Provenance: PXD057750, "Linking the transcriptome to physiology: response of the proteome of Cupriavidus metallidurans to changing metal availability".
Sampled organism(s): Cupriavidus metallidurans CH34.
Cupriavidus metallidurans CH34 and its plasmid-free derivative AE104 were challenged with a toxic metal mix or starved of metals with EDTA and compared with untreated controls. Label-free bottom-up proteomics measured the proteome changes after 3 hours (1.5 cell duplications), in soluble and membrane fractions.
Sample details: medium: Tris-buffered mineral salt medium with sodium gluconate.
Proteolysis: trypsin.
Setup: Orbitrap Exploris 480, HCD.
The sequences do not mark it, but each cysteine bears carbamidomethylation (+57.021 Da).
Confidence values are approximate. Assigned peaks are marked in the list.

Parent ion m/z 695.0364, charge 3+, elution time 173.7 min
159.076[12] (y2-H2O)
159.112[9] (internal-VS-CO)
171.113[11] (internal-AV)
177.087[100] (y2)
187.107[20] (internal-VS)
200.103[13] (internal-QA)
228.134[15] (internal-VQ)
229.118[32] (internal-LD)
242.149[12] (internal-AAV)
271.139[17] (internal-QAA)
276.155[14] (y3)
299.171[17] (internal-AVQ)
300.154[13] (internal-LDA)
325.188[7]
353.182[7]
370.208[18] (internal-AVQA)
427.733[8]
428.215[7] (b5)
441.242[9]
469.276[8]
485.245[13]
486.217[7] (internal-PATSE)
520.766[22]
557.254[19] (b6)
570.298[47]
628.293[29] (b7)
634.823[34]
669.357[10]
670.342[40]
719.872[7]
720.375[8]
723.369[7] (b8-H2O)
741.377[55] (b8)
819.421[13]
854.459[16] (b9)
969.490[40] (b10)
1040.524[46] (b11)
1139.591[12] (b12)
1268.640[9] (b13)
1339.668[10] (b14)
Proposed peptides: {"APATSEAILDAVEAVQAAVVSA": "confident"}
Modifications: none | Elemental formula: C90H151N23O33 | Calculated monoisotopic mass: 2082.0845 Da | Neutral mass: 2082.087 Da | Residues whose order the peaks leave open: A1-S5, V15-V19, S21-A22